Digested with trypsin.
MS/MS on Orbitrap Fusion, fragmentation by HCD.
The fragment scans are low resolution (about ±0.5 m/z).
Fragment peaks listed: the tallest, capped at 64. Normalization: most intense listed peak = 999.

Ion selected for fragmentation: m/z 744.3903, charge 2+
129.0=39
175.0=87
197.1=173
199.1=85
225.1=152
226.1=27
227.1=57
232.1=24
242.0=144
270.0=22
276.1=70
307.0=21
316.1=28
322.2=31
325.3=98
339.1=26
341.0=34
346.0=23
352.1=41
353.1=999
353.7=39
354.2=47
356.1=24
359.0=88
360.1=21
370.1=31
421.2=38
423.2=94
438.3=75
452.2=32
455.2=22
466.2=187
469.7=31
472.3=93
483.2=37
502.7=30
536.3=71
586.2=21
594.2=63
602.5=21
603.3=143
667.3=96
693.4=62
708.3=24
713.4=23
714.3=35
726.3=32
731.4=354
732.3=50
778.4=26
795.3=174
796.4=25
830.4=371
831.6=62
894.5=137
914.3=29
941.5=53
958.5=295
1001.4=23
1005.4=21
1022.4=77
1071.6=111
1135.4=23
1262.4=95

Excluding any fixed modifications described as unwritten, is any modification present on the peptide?
Yes. Reportable: cyclisation to pyroglutamate on the N-terminus and oxidation on M11.

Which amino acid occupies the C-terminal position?
Arginine (R)

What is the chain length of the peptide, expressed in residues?
The peptide is 12 residues long.

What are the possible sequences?
(-17.03)-QLQLQVQMLTM(+15.99)R, 0.99

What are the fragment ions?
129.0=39 unassigned
175.0=87 y1
197.1=173 a2
199.1=85 unassigned
225.1=152 b2
226.1=27 unassigned
227.1=57 unassigned
232.1=24 unassigned
242.0=144 unassigned
270.0=22 unassigned
276.1=70 unassigned
307.0=21 unassigned
316.1=28 unassigned
322.2=31 y2
325.3=98 a3
339.1=26 unassigned
341.0=34 unassigned
346.0=23 unassigned
352.1=41 unassigned
353.1=999 b3
353.7=39 unassigned
354.2=47 unassigned
356.1=24 unassigned
359.0=88 unassigned
360.1=21 unassigned
370.1=31 unassigned
421.2=38 unassigned
423.2=94 y3
438.3=75 a4
452.2=32 unassigned
455.2=22 unassigned
466.2=187 b4
469.7=31 unassigned
472.3=93 unassigned
483.2=37 unassigned
502.7=30 unassigned
536.3=71 y4
586.2=21 unassigned
594.2=63 b5
602.5=21 unassigned
603.3=143 unassigned
667.3=96 y5
693.4=62 b6
708.3=24 unassigned
713.4=23 unassigned
714.3=35 unassigned
726.3=32 unassigned
731.4=354 unassigned
732.3=50 unassigned
778.4=26 y6-NH3
795.3=174 y6
796.4=25 y6 iso1
830.4=371 unassigned
831.6=62 unassigned
894.5=137 y7
914.3=29 unassigned
941.5=53 unassigned
958.5=295 unassigned
1001.4=23 unassigned
1005.4=21 y8-NH3
1022.4=77 y8
1071.6=111 unassigned
1135.4=23 y9
1262.4=95 unassigned